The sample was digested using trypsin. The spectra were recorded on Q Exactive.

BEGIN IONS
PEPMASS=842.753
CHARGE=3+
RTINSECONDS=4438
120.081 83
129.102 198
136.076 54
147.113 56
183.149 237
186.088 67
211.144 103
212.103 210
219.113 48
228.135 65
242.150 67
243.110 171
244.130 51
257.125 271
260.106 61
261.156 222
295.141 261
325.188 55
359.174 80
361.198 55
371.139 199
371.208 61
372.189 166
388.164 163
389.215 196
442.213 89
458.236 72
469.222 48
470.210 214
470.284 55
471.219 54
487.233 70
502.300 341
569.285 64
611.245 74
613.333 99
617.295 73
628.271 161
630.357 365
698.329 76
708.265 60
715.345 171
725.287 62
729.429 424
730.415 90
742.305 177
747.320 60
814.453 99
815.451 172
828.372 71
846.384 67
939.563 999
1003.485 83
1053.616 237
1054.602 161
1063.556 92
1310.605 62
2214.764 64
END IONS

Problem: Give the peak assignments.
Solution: [(129.102, "y1-H2O"), (147.113, "y1"), (183.149, "int PI-CO"), (186.088, "b2"), (211.144, "int PI"), (212.103, "int PN"), (228.135, "int VQ"), (242.150, "int QL"), (243.110, "int NQ"), (244.130, "y2-NH3"), (257.125, "b3"), (260.106, "int GAM"), (261.156, "y2"), (325.188, "int NPI"), (359.174, "int GAMV"), (371.139, "b4-NH3"), (372.189, "y3-NH3"), (388.164, "b4"), (389.215, "y3"), (469.222, "b5-H2O"), (470.210, "b5-NH3"), (470.284, "y8++"), (487.233, "b5"), (502.300, "y4"), (613.333, "y5-NH3"), (628.271, "int PNSSNQ"), (630.357, "y5"), (715.345, "b7"), (729.429, "y6"), (828.372, "b8-H2O"), (846.384, "b8"), (939.563, "y8"), (1053.616, "y9")]

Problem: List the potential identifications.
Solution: QGAMVVEMPNSSNQNPIVQLQNK, probability 99%

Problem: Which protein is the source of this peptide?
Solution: SAM domain-containing protein (A0A3Q7FK03), residues 48 to 70.

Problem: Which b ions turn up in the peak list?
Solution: b2, b3, b4, b5, b7 and b8.

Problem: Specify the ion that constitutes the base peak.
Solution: The identity of the m/z 939.563 peak is y8: the last 8 residues (PIVQLQNK), charge 1+.